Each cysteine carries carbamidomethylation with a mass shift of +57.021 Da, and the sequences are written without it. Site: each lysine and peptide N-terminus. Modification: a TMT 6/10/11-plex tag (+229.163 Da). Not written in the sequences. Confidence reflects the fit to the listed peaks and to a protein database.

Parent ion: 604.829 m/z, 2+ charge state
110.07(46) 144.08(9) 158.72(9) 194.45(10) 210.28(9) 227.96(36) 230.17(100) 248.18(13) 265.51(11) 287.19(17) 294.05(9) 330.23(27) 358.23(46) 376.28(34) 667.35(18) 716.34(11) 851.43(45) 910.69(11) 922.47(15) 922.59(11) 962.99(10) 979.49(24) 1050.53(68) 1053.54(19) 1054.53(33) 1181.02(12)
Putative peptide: GAPSMCK (95%)
Modified residues: only the fixed ones
Chemical formula: C45[13C]8H91N11[15N]2O14S2
Theoretical neutral mass: 1207.6459 Da
Explained intensity: 46%
Bonds covered: 4 of 6
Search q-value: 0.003
Neutral mass: 1207.643 Da
Order taken from the database: P3-S4, M5-C6
Fragment ions:
ion	m/z
whole tag	230.17
b1	287.19
a2	330.23
b2	358.23
y1	376.28
y3	667.35
y5	851.43
y6	922.47

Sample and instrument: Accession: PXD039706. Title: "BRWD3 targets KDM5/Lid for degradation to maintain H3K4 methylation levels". Sample species: Drosophila melanogaster. Sample conditions: material: embryos; time: 18-24 h after egg laying; extract: anti-HA immunoprecipitation; mixed conditions: BRWD3-HA IP and Oregon-R control IP, 3 replicates each. Proteins were proteolysed with trypsin. Instrument used: Orbitrap Fusion. Fragmentation used: HCD.